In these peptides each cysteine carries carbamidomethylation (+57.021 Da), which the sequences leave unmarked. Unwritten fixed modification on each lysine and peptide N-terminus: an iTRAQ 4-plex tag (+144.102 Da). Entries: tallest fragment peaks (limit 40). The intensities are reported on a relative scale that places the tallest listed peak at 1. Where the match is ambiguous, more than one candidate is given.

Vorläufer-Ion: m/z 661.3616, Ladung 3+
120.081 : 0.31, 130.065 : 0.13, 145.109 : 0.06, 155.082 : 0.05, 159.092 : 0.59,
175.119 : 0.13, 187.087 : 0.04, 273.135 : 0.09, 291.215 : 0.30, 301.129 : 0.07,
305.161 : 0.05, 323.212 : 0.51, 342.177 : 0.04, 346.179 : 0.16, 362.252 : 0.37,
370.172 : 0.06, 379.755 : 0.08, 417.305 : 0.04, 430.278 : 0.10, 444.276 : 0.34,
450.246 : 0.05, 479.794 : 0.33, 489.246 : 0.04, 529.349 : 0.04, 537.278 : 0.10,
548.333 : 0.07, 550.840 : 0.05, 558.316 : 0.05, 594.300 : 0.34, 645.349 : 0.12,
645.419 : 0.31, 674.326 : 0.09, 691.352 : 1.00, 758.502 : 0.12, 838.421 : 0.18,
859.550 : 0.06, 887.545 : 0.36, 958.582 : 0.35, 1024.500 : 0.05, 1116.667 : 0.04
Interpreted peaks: 175.119 y_1 | 450.246 y_4 | 537.278 y_5 | 594.300 y_6 | 691.352 y_7 | 346.179 y_7++ | 838.421 y_8 | 1024.500 y_9 | 417.305 b_1 | 645.419 b_3 | 323.212 b_3++ | 758.502 b_4 | 379.755 b_4++ | 887.545 b_5 | 444.276 b_5++ | 958.582 b_6 | 479.794 b_6++ | 305.161 y_2-NH3 | 674.326 y_7-NH3 | 859.550 a_5 | 155.082 int(PG) | 370.172 int(PGSGA) | 120.081 immonium F | 159.092 immonium W | 145.109 whole tag
Candidate sequences:
  KLDLEAWFPGSGAFR, 0.99
Mods: only the fixed ones | Precursor mass error: -1.8 ppm | Intensity explained: 78% | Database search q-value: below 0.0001 | Organism: Mus musculus | Neutral mass: 1981.063 Da

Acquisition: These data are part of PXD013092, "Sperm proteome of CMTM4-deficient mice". The specimen is from Mus musculus. Protease for the digest: trypsin. Run on Q Exactive.